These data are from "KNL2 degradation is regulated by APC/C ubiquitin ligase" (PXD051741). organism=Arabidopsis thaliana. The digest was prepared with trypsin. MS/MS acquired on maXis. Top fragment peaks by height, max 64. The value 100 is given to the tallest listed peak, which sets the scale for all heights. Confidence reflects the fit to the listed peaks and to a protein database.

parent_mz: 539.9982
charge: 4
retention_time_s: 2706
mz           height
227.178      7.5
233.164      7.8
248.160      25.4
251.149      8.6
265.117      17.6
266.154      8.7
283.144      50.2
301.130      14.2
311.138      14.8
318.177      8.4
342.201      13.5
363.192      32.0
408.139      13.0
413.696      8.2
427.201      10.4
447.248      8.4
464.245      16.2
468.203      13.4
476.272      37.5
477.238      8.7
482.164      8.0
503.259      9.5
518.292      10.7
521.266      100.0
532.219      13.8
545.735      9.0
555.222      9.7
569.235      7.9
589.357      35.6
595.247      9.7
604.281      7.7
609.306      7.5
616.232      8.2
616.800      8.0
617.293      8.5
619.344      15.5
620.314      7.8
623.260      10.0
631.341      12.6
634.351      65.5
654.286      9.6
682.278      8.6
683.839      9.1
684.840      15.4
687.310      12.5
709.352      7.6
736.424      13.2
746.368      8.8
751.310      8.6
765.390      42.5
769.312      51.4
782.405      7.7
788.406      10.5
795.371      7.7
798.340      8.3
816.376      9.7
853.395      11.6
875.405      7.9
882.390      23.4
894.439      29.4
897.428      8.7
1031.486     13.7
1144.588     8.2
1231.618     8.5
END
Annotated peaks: 363.192 -> y3 +STR | 464.245 -> y4 +T | 521.266 -> y5 +G | 634.351 -> y6 +I | 765.390 -> y7 +M | 894.439 -> y8 +E | 1031.486 -> y9 +H | 1144.588 -> y10 +L | 1231.618 -> y11 +S | 684.840 -> y12++ +H | 311.138 -> b2 +FY | 503.259 -> y5-H2O | 623.260 -> b10-H2O++ | 283.144 -> a2 | 251.149 -> int(LH) | 301.130 -> int(YH) | 408.139 -> int(YED)
Possible identities:
- FYEDAYHSLHEMIGTSTR 0.99
Mods: none; Chemical formula: C95H137N25O31S; Calculated mass: 2155.9633 Da; Error: +0.2 ppm; Cleavages seen: 11 of 17; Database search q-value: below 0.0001; Residues whose order the peaks leave open: F1-Y2, E3-Y6, S16-R18